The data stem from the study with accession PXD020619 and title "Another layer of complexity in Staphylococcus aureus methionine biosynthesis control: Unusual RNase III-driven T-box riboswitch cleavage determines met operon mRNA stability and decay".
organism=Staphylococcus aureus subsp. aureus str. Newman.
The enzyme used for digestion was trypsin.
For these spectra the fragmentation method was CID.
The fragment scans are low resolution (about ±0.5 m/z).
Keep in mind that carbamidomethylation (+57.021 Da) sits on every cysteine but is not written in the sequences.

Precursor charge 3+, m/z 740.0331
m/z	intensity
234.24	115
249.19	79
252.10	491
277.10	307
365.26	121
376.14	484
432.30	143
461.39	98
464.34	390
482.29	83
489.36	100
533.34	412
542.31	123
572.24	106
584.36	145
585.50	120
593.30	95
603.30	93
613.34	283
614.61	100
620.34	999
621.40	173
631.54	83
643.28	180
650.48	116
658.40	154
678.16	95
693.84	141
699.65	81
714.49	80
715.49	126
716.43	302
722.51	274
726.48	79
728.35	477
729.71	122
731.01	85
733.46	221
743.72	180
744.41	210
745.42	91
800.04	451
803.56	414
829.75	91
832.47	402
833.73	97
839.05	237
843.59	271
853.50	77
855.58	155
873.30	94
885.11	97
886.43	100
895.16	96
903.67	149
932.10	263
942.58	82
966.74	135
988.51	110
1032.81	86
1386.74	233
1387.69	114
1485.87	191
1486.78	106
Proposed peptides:
- LELWAMPTEDEAVISTYNK[Label:13C(6)15N(2)] (99%)
Molecular formula: C93[13C]6H152N20[15N]2O33S
Monoisotopic mass: 2217.0755 Da
Backbone bonds with an ion: 13 of 18
Protein's organism: Staphylococcus aureus
Precursor neutral mass: 2217.077 Da
Assignments: 432.30 is y3; 533.34 is y4; 542.31 is b4; 603.30 is y5-NH3; 613.34 is b5; 620.34 is y5; 621.40 is y5 iso1; 658.40 is b11 2+; 693.84 is b12 2+; 715.49 is y6-H2O; 716.43 is y6-NH3 or a6; 726.48 is b6-H2O; 733.46 is y6; 743.72 is b13 2+; 744.41 is b6; 745.42 is b6 iso1; 800.04 is b14 2+; 803.56 is y14 2+; 832.47 is y7; 839.05 is y15 2+; 843.59 is b15 2+; 885.11 is b16-H2O 2+; 903.67 is y8; 932.10 is y16 2+; 942.58 is b8; 966.74 is b17-H2O 2+; 988.51 is y17 2+; 1032.81 is b18 2+; 1386.74 is b12; 1387.69 is b12 iso1; 1485.87 is b13; 1486.78 is b13 iso1